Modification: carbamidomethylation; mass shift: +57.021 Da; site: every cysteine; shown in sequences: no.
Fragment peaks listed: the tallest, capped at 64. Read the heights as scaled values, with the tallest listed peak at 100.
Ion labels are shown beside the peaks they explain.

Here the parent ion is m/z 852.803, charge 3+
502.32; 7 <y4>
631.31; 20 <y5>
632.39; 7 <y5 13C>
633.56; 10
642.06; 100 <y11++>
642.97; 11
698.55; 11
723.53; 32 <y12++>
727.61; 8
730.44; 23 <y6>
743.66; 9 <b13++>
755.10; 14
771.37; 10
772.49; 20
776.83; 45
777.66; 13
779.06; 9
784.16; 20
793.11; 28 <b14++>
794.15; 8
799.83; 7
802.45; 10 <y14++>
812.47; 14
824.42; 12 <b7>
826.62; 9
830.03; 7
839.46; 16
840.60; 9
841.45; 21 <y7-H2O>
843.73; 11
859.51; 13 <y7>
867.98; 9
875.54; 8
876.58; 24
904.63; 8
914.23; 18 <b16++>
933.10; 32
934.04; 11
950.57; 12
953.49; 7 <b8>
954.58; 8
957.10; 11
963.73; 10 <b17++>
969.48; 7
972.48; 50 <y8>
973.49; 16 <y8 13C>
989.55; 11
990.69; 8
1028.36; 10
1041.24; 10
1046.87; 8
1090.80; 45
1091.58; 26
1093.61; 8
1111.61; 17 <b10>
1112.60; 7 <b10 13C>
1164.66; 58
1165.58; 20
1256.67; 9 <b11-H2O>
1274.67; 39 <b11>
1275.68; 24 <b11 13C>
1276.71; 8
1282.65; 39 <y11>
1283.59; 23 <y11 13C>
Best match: EKILQVLESAYPNVLEVEDLVR [almost certain]
Monoisotopic mass: 2555.3847 Da
Explained intensity: 48%
Observed mass: 2555.387 Da
Stretches of unproven order: E1-L7, S9-A10, P12-N13, D19-R22

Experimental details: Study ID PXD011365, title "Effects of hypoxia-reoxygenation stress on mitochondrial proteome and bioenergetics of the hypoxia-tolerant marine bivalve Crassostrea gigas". The sample was sourced from Magallana gigas. Experimental condition: material: gill mitochondria; extract: phosphoprotein-enriched mitochondrial proteins. Proteins were cut into peptides with trypsin. Fragment m/z values are accurate only to about 0.5.